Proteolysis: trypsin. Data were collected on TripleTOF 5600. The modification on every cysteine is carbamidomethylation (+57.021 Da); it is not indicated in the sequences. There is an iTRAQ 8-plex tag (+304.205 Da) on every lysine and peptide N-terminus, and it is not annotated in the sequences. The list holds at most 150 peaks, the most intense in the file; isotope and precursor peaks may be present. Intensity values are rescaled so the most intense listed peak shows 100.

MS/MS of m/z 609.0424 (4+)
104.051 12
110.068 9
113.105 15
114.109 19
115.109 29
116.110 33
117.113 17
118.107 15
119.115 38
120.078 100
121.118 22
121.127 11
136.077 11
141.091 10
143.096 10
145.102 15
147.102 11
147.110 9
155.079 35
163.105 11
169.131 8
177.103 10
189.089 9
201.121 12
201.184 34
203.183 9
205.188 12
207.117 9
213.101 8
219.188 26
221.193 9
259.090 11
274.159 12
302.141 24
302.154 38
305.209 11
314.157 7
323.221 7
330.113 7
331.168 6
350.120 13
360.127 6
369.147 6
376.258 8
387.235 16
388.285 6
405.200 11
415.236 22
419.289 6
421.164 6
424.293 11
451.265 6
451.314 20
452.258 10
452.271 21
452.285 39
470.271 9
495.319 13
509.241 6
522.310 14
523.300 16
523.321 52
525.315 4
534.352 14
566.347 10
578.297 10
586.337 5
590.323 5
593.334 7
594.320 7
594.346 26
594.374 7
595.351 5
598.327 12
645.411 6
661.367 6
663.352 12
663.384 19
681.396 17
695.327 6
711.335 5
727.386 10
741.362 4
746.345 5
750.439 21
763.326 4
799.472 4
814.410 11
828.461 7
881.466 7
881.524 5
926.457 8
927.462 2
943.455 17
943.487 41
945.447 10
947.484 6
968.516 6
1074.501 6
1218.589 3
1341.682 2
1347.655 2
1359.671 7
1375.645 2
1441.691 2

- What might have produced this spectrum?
  FAASFDMPGFLMSEM(+15.99)K
Estimated probability: 0.99

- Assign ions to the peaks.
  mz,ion
451.31,y1
598.33,y2
727.39,y3
814.41,y4
945.45,y5
1359.67,y9
452.29,b1
523.32,b2
594.35,b3
681.40,b4
828.46,b5
943.49,b6
1074.50,b7
1375.65,b10
534.35,y2-CH4SO
881.47,y5-CH4SO
594.32,y7-H2O^2+
1341.68,y9-H2O
663.38,b4-H2O
424.29,a1
495.32,a2
566.35,a3
1347.66,a10
302.14,int(PGF)
421.16,int(ASFD)
104.05,immonium M
305.21,tag ion
113.11,tag reporter
114.11,tag reporter
115.11,tag reporter
116.11,tag reporter
117.11,tag reporter
118.11,tag reporter
119.12,tag reporter
121.12,tag reporter
595.35,b3 M+1

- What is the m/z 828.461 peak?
  At m/z 828.461 the ion is b5, which denotes the first 5 residues (FAASF), charge 1+.

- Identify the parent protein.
  Serine hydroxymethyltransferase (Ahy_B03g061764, A0A444ZRW6), residues 456 to 471 (not unique: other genes encoding it, 2).

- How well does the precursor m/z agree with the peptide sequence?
  The mass error is -26.1 ppm, as the calculated m/z is 609.0583.

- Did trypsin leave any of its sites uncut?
  No site was missed.